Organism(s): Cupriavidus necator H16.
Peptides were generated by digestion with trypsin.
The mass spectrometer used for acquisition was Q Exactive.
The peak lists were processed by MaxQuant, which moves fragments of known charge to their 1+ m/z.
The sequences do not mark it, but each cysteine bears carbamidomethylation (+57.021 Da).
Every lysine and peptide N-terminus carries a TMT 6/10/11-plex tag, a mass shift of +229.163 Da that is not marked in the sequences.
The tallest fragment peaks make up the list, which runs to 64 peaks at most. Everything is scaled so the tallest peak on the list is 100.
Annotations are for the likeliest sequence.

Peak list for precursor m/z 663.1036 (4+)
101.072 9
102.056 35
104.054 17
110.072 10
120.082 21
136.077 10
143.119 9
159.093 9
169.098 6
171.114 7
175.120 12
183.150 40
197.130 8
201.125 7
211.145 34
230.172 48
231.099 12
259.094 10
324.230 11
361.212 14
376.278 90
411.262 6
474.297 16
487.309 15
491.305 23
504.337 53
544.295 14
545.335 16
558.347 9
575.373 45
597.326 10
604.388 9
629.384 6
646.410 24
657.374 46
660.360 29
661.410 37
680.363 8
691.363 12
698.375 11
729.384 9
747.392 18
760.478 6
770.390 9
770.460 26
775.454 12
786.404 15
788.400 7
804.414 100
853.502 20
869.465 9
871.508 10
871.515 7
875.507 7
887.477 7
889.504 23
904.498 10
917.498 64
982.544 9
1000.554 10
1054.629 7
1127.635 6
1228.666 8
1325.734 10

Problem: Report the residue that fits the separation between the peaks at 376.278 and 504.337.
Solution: The gap amounts to 128.059; the matching residue is glutamine (Q) at residue mass 128.059.

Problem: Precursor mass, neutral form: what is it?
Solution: 2648.385 Da, found by subtracting 1.00728 from the m/z and multiplying the difference by 4.

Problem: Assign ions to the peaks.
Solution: 376.278 -> y1 +K, 504.337 -> y2 +Q, 575.373 -> y3 +A, 646.410 -> y4 +A, 775.454 -> y5 +E, 904.498 -> y6 +E, 361.212 -> b1 +M, 474.297 -> b2 +L, 545.335 -> b3 +A, 660.360 -> b4 +D, 747.392 -> b5 +S, 804.414 -> b6 +G, 917.498 -> b7 +L, 1127.635 -> b9 +PI, 487.309 -> y2-NH3, 558.347 -> y3-NH3, 629.384 -> y4-NH3, 887.477 -> y6-NH3, 729.384 -> b5-H2O, 786.404 -> b6-H2O, 889.504 -> a7, 143.119 -> internal GL-CO, 171.114 -> internal GL, 183.150 -> internal LP-CO, 201.125 -> internal IS, 211.145 -> internal LP, 231.099 -> internal EE-CO, 259.094 -> internal EE, 324.230 -> internal LPI, 411.262 -> internal PIIS, 597.326 -> internal PIISAD, 101.072 -> Q immonium, 102.056 -> E immonium, 104.054 -> M immonium, 230.172 -> intact tag

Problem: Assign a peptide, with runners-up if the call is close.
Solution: MLADSGLPIISADTMEEAAQK
Confidence: very high, 99%

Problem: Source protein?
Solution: Succinate--CoA ligase [ADP-forming] subunit beta (sucC, Q0KE75), residues 360 to 380.

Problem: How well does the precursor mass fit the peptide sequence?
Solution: The deviation from the calculated m/z of 663.1024 is +1.7 ppm.

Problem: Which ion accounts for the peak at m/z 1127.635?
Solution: The signal at m/z 1127.635 corresponds to b9, namely the first 9 residues (MLADSGLPI), charge 1+.

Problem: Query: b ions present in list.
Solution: b1, b2, b3, b4, b5, b6, b7 and b9.